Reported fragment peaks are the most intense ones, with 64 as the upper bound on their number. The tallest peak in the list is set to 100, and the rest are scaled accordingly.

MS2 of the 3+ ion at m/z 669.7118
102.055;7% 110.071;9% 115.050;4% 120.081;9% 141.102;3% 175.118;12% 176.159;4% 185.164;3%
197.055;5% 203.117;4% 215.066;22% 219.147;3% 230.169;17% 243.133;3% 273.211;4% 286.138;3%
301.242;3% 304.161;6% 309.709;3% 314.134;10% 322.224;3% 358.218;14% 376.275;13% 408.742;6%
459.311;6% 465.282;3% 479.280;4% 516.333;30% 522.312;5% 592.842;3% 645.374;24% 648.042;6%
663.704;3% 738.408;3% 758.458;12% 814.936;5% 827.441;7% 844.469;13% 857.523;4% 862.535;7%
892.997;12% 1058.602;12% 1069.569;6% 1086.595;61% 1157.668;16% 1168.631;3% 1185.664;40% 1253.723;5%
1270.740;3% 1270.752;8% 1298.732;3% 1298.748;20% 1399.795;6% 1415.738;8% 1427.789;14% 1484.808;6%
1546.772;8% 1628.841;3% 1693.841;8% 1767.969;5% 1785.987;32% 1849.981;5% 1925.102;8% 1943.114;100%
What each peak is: 376.28 -> y1 | 358.22 -> b4++ | 844.47 -> b5 | 479.28 -> b6++ | 1086.60 -> b7 | 1185.66 -> b8 | 1298.75 -> b9 | 1427.79 -> b10 | 1484.81 -> b11 | 459.31 -> y2-CH4SO | 516.33 -> y3-CH4SO | 645.37 -> y4-CH4SO | 758.46 -> y5-CH4SO | 857.52 -> y6-CH4SO | 827.44 -> b5-NH3 | 1069.57 -> b7-NH3 | 1168.63 -> b8-NH3 | 1058.60 -> a7 | 1157.67 -> a8 | 1270.75 -> a9 | 1399.80 -> a10 | 663.70 -> prec-H2O+++ | 102.06 -> imm(E) | 230.17 -> intact tag
Putative IDs:
* (tmt)-TLRDELEVIEGM(ox)K(tmt) (high)
Formula: C81[13C]8H153N19[15N]2O28S | Calculated monoisotopic mass: 2006.1124 Da | Precursor mass error: +0.6 ppm | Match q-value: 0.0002 | From protein: Heat shock protein 60 (NEMVEDRAFT_v1g178049, A7RHS7)

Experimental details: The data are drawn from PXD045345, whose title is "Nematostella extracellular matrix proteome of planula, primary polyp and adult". Organism(s): Nematostella vectensis. The sample: material: decellularized mesoglea (extracellular matrix). The digesting enzyme was trypsin. The spectra were recorded on Q Exactive.